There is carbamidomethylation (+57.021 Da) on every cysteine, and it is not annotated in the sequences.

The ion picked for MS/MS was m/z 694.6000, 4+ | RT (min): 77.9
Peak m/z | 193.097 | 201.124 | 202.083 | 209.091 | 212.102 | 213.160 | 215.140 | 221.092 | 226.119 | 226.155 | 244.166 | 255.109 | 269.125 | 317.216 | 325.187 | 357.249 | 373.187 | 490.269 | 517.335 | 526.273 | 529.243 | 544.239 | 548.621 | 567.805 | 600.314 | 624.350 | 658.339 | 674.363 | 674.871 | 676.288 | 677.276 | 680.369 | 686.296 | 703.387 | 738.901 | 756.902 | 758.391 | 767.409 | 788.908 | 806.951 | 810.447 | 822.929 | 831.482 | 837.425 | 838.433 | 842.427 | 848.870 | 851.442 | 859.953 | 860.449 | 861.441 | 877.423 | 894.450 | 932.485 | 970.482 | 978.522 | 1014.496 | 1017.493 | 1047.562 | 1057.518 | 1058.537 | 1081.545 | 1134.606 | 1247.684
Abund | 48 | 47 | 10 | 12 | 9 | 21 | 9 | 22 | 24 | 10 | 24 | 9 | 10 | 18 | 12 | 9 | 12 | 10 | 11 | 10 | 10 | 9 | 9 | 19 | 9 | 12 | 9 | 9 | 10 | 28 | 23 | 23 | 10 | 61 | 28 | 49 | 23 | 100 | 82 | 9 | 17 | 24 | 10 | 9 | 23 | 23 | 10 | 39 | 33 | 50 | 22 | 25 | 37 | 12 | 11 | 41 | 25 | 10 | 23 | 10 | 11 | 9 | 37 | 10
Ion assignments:
193.10 internal YG-28
201.12 internal LS
215.14 internal TL
221.09 internal YG
226.16 internal PK
317.22 y3
517.34 y5
567.81 y11(2+)
600.31 b5-17
624.35 y12(2+)
674.36 b6
674.87 y13(2+)
738.90 y15(2+)
767.41 y16(2+)
822.93 y17-17(2+)
831.48 y8
837.43 b7
851.44 y18-17(2+)
859.95 y18(2+)
860.45 y18(2+) iso1
877.42 b8-17
894.45 b8
932.49 y19-18(2+)
1047.56 y10
1057.52 b9
1134.61 y11
1247.68 y12
Match: (+43.01)-KYGPKGYGYGQGAGTLSTDKGESLGIK, good
Mods: carbamylation on the N-terminus
Elemental formula: C122H191N33O41
Calculated mass: 2774.3875 Da
Backbone bonds with an ion: 13 of 26
Source protein: Cysteine and glycine-rich protein 1 (CSRP1, P21291)
Organism: Homo sapiens

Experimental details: Species of origin: Homo sapiens. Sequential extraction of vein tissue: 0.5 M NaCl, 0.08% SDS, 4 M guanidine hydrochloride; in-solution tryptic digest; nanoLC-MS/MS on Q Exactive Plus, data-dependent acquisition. Experimental condition: material: saphenous vein tissue; clinical group: varicose vein; extract: 0.5 M NaCl extract. Digested with trypsin. Fragmentation used: HCD.